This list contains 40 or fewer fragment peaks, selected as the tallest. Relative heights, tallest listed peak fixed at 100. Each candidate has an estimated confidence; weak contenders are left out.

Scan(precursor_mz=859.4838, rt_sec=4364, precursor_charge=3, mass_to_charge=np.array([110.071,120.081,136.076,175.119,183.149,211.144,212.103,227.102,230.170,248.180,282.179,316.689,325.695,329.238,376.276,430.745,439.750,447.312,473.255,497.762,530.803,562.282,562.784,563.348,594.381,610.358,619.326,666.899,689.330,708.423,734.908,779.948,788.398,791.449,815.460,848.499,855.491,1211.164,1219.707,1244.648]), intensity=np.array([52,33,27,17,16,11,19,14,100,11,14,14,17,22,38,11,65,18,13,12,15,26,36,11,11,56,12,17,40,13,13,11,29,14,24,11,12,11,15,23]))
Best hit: [+229.1629]-QDFK[+229.1629]IEIPEYFNFAK[+229.1629]
Assignment confidence: 0.99
Chemical formula: C115[13C]12H189N22[15N]3O31 | Explained intensity: 42% | Bonds covered: 9 of 14 | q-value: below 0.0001 | Organism: Mus musculus | Neutral mass: 2575.430 Da
Ion assignments: 230.170 (whole tag) | 610.358 (b6++) | 376.276 (y1) | 120.081 (immonium F) | 136.076 (immonium Y) | 1244.648 (y8) | 447.312 (y2) | 666.899 (b7++) | 1219.707 (b6) | 473.255 (b2) | 708.423 (y4) | 855.491 (y5) | 594.381 (y3) | 779.948 (b9++)

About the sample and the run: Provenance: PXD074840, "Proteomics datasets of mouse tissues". Sample species: Mus musculus. The sample: strain: C57BL/6N; sex: male and female mixed in TMT set. Digestion protease: trypsin. Acquisition: HCD on Orbitrap Exploris 240.